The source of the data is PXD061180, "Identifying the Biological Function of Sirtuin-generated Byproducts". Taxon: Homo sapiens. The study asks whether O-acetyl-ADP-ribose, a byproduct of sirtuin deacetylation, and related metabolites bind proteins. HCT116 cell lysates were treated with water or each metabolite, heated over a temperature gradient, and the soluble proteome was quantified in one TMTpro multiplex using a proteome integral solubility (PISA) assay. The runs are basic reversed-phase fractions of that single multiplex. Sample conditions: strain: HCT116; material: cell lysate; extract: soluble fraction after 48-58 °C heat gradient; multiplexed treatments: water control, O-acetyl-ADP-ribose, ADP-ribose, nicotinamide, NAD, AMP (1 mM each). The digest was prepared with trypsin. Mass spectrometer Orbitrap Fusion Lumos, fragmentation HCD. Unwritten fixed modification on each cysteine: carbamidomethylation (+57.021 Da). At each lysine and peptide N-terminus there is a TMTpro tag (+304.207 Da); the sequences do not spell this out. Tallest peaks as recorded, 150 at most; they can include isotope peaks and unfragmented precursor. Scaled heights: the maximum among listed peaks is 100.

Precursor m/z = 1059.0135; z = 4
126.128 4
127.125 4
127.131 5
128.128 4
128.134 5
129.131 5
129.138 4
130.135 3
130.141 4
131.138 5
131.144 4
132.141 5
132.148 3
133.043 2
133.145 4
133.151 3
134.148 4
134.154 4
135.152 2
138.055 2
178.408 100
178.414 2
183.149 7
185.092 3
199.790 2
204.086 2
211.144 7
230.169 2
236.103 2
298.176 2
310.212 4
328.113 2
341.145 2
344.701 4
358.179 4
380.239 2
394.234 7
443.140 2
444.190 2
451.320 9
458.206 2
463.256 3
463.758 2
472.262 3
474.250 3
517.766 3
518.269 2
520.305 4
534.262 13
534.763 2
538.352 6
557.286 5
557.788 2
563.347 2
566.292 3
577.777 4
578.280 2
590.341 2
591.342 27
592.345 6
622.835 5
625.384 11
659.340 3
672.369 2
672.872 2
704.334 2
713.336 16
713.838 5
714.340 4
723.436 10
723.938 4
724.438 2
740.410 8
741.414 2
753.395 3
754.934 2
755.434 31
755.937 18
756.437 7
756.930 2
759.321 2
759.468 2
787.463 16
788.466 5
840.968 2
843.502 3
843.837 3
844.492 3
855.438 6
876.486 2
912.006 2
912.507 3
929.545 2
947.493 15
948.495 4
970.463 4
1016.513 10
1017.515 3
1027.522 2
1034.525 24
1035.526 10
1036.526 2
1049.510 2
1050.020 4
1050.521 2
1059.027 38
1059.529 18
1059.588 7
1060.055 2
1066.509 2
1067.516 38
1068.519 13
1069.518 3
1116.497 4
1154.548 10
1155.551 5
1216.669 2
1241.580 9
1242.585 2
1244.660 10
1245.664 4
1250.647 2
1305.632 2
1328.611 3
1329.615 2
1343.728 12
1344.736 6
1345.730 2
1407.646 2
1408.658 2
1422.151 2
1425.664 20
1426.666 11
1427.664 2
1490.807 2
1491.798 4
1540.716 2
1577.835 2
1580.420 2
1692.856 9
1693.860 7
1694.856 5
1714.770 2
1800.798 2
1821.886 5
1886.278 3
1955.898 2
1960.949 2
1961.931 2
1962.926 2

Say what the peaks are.
451.320 y1 | 538.352 y2 | 625.384 y3 | 740.410 y4 | 855.438 y5 | 970.463 y6 | 1067.516 y7 | 534.262 y7++ | 1154.548 y8 | 577.777 y8++ | 1241.580 y9 | 1328.611 y10 | 1425.664 y11 | 713.336 y11++ | 1800.798 y15 | 520.305 b2 | 591.342 b3 | 787.463 b5 | 947.493 b6 | 1034.525 b7 | 1244.660 b9 | 1343.728 b10 | 1490.807 b11 | 1577.835 b12 | 1692.856 b13 | 1049.510 y7-H2O | 1407.646 y11-H2O | 704.334 y11-H2O++ | 1714.770 y31-H2O++ | 1016.513 b7-H2O | 563.347 a3 | 759.468 a5 | 1216.669 a9 | 183.149 int. PL-CO | 185.092 int. SP | 211.144 int. PL | 298.176 int. SPL | 310.212 int. PLV | 328.113 int. PDD | 358.179 int. PLM[Oxidation] | 443.140 int. PDDD | 444.190 int. PVCS | 458.206 int. CSPL | 659.340 int. PLVFSD | 133.043 immonium C(cam) | 126.128 reporter | 127.125 reporter | 127.131 reporter | 128.128 reporter | 128.134 reporter | 129.131 reporter | 129.138 reporter | 130.135 reporter | 130.141 reporter | 131.138 reporter | 131.144 reporter | 132.141 reporter | 132.148 reporter | 133.145 reporter | 133.151 reporter | 134.148 reporter | 134.154 reporter | 135.152 reporter | 534.763 y7++ iso1 | 578.280 y8++ iso1 | 592.345 b3 iso1 | 713.838 y11++ iso1 | 714.340 y11++ iso2 | 741.414 y4 iso1 | 788.466 b5 iso1 | 948.495 b6 iso1 | 1017.515 b7-H2O iso1 | 1035.526 b7 iso1 | 1036.526 b7 iso2 | 1050.521 y7-H2O iso1 | 1068.519 y7 iso1 | 1069.518 y7 iso2 | 1155.551 y8 iso1 | 1242.585 y9 iso1 | 1245.664 b9 iso1 | 1329.615 y10 iso1 | 1344.736 b10 iso1 | 1345.730 b10 iso2 | 1408.658 y11-H2O iso1 | 1426.666 y11 iso1 | 1427.664 y11 iso2 | 1491.798 b11 iso1 | 1693.860 b13 iso1 | 1694.856 b13 iso2

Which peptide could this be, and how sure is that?
SQAPVCSPLVFSDPLM[Oxidation]GPASASSSNPSSSPDDDSSK (0.99)

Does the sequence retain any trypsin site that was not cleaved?
The peptide contains none.

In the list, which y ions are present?
y1, y2, y3, y4, y5, y6, y7, y8, y9, y10, y11 and y15.

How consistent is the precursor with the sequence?
+5.3 ppm, based on a calculated m/z of 1059.0078.

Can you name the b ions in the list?
b2, b3, b5, b6, b7, b9, b10, b11, b12 and b13.